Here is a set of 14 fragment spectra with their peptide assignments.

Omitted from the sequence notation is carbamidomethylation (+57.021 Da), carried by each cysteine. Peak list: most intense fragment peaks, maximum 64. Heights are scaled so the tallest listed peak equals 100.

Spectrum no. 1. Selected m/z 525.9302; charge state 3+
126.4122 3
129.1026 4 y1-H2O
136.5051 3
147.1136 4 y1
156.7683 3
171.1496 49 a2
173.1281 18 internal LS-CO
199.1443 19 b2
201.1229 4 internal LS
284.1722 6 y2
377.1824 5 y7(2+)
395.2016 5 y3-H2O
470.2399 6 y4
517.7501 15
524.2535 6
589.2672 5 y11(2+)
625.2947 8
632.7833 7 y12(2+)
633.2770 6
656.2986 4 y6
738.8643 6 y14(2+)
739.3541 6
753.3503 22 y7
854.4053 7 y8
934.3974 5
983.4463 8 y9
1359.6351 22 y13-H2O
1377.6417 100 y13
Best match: VVLSGHETPGEGEHK, probability 99%
Modifications: none
Elemental formula: C67H106N20O24
Cleavages seen: 11 of 14
Source protein: 5'-3' exoribonuclease 1 (LOC113502334, A0A7E5WHN5)
Observed mass: 1574.769 Da

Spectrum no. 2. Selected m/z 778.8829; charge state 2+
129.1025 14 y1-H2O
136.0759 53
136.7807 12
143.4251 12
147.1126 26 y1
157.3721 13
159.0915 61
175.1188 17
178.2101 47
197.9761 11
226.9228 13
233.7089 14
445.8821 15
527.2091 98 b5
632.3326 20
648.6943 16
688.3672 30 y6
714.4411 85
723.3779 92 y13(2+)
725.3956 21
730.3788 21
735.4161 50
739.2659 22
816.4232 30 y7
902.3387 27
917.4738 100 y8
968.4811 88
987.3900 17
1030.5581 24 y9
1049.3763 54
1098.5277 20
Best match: [Gln->pyro-Glu]-QSVNDLTQANNELK, probability 90%
Modifications: cyclisation to pyroglutamate on the N-terminus
Elemental formula: C64H105N19O26
Cleavages seen: 6 of 13
Source protein: CAP-Gly domain-containing linker protein 1-like isoform X1 (LOC113491690, A0A7E5V8H7)
Observed mass: 1555.751 Da

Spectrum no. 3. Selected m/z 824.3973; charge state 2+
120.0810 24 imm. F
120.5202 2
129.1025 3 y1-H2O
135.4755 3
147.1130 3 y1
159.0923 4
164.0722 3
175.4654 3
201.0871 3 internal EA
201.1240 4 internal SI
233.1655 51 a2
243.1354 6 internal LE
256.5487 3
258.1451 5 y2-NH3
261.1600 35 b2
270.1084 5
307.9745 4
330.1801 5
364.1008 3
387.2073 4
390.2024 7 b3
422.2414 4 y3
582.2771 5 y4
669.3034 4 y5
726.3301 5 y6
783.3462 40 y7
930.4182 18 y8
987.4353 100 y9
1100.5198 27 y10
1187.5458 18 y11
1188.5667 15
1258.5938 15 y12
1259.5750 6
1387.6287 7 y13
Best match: FLEASIGFGGSCFQK, probability 99%
Modifications: only the fixed ones
Elemental formula: C75H110N18O22S
Cleavages seen: 12 of 14
Observed mass: 1646.780 Da

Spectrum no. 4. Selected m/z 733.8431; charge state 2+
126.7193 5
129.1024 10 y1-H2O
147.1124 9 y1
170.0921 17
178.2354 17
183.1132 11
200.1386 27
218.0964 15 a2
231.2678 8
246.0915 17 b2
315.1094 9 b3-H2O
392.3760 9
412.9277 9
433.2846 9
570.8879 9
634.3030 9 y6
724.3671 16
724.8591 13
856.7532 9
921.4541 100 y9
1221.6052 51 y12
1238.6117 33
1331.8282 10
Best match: NMSNVSVTADDSVK, probability 90%
Modifications: none
Elemental formula: C58H99N17O25S
Cleavages seen: 4 of 13
Source protein: Nucleolar protein dao-5-like (LOC113504951, A0A7E5WR87)
Observed mass: 1465.672 Da

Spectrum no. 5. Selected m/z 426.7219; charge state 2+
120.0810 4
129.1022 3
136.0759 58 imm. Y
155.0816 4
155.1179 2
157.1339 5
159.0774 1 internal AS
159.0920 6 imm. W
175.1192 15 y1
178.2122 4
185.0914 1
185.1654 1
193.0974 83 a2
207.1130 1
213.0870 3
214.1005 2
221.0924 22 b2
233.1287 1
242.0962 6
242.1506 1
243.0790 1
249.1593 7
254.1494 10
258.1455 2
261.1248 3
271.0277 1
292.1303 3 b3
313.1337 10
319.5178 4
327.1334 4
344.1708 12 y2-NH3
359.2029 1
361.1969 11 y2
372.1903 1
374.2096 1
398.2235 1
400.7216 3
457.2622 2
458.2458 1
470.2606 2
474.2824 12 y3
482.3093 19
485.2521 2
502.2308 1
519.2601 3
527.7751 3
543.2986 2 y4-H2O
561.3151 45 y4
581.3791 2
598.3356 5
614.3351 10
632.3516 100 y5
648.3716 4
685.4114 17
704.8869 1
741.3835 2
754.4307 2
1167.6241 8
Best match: GYASLWR, probability 95%
Modifications: none
Elemental formula: C40H57N11O10
Cleavages seen: 5 of 6
Observed mass: 851.429 Da

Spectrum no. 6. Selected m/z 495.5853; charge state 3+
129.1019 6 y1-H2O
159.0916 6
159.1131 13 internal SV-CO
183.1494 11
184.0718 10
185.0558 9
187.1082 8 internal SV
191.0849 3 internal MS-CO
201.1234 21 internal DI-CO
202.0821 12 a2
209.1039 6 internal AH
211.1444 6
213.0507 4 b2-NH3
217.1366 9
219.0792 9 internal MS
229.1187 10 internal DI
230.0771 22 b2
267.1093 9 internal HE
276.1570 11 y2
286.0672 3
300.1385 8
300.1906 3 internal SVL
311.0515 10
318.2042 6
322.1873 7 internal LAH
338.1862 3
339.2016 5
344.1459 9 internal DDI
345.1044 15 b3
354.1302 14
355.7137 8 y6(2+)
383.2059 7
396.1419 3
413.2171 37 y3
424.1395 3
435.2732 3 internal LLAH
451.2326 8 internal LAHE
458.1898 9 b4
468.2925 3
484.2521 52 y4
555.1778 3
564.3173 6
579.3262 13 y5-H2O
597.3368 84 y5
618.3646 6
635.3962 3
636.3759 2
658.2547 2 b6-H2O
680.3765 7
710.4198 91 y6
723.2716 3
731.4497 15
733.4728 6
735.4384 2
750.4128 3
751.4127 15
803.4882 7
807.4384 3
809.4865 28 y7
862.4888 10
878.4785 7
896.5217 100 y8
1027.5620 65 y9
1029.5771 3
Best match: NDDIMSVLLAHEK, probability 99%
Modifications: none
Elemental formula: C63H105N17O22S
Cleavages seen: 10 of 12
Observed mass: 1483.734 Da

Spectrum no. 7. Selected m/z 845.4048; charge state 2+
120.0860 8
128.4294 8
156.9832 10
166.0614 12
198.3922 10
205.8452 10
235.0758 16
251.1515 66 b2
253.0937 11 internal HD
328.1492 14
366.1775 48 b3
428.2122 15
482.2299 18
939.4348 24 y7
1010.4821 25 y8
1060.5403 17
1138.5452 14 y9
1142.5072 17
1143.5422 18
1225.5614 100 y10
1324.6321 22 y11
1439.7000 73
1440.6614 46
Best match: LHDVSQAAQELCYR, probability 90%
Modifications: only the fixed ones
Elemental formula: C71H112N22O24S
Cleavages seen: 6 of 13
Source protein: DNA-directed RNA polymerase III subunit RPC3 (LOC113500070, A0A7E5W8K4)
Observed mass: 1688.795 Da

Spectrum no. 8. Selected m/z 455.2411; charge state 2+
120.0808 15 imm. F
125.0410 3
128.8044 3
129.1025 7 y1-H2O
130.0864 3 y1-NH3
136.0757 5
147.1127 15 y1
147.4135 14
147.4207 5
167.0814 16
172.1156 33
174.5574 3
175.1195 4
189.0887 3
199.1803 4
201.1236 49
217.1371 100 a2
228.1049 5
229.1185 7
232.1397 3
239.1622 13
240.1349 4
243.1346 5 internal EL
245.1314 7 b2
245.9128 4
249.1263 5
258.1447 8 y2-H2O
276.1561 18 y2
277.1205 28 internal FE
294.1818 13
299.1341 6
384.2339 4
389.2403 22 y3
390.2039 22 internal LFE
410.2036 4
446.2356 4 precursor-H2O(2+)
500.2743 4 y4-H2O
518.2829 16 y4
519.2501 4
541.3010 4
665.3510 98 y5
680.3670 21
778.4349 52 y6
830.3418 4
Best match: MLFELEK, probability 99%
Modifications: none
Elemental formula: C42H68N8O12S
Cleavages seen: 6 of 6
Observed mass: 908.468 Da

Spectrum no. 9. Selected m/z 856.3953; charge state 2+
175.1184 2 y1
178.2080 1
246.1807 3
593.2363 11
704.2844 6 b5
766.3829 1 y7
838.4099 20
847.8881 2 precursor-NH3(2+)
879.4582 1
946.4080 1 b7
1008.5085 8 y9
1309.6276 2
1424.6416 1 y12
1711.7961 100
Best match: MRDWDEIYNSAGVR, probability 90%
Modifications: none
Elemental formula: C73H110N22O24S
Cleavages seen: 4 of 13
Source protein: glutamate synthase (NADH) (LOC113502498, A0A7E5WIC2)
Observed mass: 1710.776 Da

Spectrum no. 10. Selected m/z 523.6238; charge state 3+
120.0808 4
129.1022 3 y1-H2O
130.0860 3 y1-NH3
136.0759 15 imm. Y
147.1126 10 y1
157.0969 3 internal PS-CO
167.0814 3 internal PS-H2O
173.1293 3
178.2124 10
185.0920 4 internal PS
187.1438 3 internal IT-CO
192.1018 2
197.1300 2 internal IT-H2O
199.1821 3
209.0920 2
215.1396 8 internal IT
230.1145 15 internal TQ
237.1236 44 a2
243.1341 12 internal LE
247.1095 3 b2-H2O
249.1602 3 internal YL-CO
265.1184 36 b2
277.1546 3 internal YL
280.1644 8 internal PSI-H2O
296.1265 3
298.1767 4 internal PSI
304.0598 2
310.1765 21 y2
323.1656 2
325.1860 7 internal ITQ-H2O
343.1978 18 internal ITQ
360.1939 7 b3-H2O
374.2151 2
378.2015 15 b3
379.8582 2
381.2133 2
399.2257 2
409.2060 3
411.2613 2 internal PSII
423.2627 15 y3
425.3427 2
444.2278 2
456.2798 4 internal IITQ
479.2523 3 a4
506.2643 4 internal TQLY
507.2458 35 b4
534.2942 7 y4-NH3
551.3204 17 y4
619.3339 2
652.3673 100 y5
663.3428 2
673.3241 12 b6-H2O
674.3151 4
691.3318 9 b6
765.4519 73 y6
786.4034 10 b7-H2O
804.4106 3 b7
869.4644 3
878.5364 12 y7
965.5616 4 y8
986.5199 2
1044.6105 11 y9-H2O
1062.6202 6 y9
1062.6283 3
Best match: TYLEPSIITQLYK, probability 99%
Modifications: none
Elemental formula: C74H117N15O22
Cleavages seen: 11 of 12
Source protein: CTP synthase (LOC113507725, A0A7E5X1B5)
Observed mass: 1567.850 Da

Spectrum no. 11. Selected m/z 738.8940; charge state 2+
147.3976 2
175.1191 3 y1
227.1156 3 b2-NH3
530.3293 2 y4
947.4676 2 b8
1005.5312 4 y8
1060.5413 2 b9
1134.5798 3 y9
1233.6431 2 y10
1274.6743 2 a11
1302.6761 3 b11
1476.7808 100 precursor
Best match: SRVEFAQELLER, probability 99%
Modifications: none
Elemental formula: C64H105N19O21
Cleavages seen: 6 of 11
Source protein: Uncharacterized protein LOC113504100 isoform X1 (LOC113504100, A0A7E5WPC8)
Observed mass: 1475.773 Da

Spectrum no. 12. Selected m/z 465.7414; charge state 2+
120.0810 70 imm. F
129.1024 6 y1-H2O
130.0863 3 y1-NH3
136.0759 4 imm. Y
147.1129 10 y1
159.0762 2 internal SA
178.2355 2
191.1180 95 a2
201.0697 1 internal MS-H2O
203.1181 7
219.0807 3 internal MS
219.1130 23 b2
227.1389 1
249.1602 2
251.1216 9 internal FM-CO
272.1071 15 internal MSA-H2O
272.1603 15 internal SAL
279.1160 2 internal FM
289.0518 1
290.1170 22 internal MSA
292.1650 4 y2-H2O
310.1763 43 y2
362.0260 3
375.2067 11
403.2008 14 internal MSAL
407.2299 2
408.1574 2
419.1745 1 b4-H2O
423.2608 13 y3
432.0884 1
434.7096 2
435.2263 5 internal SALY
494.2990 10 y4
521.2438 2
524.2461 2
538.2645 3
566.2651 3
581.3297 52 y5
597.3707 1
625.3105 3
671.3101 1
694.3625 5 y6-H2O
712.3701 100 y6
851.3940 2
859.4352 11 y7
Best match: AFMSALYK, probability 99%
Modifications: none
Elemental formula: C44H67N9O11S
Cleavages seen: 7 of 7
Source protein: NADH dehydrogenase [ubiquinone] 1 beta subcomplex subunit 10 (LOC113491990, A0A7E5V9S9)
Observed mass: 929.468 Da

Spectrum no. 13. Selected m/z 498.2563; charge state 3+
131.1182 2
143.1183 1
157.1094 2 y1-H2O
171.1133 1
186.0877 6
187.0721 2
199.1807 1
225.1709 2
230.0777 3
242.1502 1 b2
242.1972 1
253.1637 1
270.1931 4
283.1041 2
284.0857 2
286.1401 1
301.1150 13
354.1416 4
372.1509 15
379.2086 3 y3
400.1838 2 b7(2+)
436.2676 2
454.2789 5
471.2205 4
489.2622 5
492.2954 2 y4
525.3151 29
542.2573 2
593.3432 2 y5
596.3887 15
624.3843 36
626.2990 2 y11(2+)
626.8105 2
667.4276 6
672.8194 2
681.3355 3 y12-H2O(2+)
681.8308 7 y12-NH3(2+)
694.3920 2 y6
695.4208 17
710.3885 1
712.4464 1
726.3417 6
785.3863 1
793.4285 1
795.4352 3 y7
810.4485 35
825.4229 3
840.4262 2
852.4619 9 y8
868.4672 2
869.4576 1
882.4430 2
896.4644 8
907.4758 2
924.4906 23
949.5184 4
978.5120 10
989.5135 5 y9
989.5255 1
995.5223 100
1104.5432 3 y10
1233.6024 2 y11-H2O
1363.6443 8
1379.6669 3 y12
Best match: IQFDHGTTTLGFR, probability 90%
Modifications: none
Elemental formula: C67H101N19O20
Cleavages seen: 10 of 12
Observed mass: 1491.747 Da

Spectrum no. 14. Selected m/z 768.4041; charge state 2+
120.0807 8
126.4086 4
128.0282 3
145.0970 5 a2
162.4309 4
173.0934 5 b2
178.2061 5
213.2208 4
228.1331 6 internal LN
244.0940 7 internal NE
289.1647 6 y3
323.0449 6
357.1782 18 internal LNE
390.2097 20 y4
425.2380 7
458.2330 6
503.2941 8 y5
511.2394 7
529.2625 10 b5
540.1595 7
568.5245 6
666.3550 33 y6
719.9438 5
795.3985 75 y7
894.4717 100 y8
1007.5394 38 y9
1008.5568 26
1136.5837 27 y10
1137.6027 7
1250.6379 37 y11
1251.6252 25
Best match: ATLNELVEYITGGR, probability 99%
Modifications: none
Elemental formula: C67H110N18O23
Cleavages seen: 10 of 13
Source protein: Serine/threonine protein phosphatase 2A regulatory subunit (LOC113504892, A0A7E5WRC6)
Observed mass: 1534.794 Da

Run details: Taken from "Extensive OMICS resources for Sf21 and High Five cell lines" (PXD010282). The study covers Spodoptera frugiperda and Trichoplusia ni. The protease here was trypsin. Multiply charged fragments may be listed at their singly charged m/z, since the data were charge-deconvoluted.